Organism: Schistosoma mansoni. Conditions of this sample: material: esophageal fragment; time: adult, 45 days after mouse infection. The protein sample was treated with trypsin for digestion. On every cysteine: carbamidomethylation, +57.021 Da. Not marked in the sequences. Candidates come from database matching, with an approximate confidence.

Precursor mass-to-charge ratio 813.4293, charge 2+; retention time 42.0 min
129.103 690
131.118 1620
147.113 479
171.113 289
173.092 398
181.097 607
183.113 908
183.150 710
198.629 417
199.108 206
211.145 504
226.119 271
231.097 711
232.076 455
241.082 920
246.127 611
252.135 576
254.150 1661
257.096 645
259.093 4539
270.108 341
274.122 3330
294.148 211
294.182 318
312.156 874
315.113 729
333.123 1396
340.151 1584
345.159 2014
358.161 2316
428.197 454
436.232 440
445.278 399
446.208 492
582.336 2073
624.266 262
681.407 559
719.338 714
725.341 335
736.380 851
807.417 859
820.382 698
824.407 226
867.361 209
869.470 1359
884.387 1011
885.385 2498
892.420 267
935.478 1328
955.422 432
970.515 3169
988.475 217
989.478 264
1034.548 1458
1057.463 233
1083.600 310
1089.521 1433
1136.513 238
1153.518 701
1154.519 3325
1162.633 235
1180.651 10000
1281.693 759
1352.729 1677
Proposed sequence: ICATPITGMVHAQVK
Match confidence: 99%
Theoretical neutral mass: 1624.8429 Da | Precursor error: +0.7 ppm | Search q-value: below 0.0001 | Measured neutral mass: 1624.844 Da
Fragment matches:
y1-H2O: 129.10
y1: 147.11
a2: 246.13
b2: 274.12
int CAT-H2O: 315.11
int CAT: 333.12
b3: 345.16
b4-H2O: 428.20
int VHAQ: 436.23
y4: 445.28
b4: 446.21
y5: 582.34
y6: 681.41
y8: 869.47
y9: 970.52
y10: 1083.60
y11-H2O: 1162.63
y11: 1180.65
y12: 1281.69
y13: 1352.73
Likely also present: EEVLPTAPYSENKM[Oxidation] (2+), giving b2 259.09, y2 294.15, b3 358.16, y5 624.27, y7 884.39, y8 955.42, y10 1153.52